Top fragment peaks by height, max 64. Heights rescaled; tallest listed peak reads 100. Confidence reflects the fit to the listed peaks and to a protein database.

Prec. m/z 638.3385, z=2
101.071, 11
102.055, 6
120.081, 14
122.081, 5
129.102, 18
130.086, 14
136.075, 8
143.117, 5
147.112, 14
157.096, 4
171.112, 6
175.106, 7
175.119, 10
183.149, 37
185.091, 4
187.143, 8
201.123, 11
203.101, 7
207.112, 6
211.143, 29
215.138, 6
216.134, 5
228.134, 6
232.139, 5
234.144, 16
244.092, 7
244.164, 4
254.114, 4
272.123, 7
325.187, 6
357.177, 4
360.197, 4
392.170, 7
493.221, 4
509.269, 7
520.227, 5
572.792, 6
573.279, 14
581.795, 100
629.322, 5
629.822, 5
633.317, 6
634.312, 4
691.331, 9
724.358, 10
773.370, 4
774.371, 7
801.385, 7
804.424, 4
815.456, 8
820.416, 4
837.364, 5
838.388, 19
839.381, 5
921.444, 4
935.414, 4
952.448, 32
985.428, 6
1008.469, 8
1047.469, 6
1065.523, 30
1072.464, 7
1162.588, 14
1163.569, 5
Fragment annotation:
  147.112 y1 +K
  234.144 y2 +S
  509.269 y4 +FQ
  724.358 y6 +SQ
  952.448 y8 +NN
  1065.523 y9 +L
  1162.588 y10 +P
  581.795 y10²⁺
  211.143 b2 +IP
  129.102 y1-H2O
  130.086 y1-NH3
  216.134 y2-H2O
  935.414 y8-NH3
  572.792 y10-H2O²⁺
  573.279 y10-NH3²⁺
  183.149 a2
  629.322 prec-H2O²⁺
  629.822 prec-NH3²⁺
  228.134 internal-LN
  325.187 internal-PLN
  101.071 imm. Q
  120.081 imm. F
Top candidate: IPLNNSQFQSK, 99%
Modified residues: none | Chemical formula: C56H90N16O18 | Share of listed intensity explained: 60% | Cleavages seen: 7 of 10 | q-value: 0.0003 | Measured neutral mass: 1274.662 Da | Order taken from the database: S6-Q7, F8-Q9

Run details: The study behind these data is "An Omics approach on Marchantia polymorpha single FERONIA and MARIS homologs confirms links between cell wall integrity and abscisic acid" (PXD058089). Derived from Marchantia polymorpha. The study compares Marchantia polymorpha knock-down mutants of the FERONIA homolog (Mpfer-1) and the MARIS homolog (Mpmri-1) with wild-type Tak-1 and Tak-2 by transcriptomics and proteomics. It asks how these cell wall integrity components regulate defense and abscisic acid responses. The sample: run type: fraction series; material: thallus with rhizoids; pooled conditions: Tak-1, Tak-2, Mpfer-1, Mpmri-1; extract: strong cation exchange fractionation; fraction: SCX fraction 6. Protease: trypsin. The measurements used Q Exactive Plus as the mass spectrometer and HCD for fragmentation.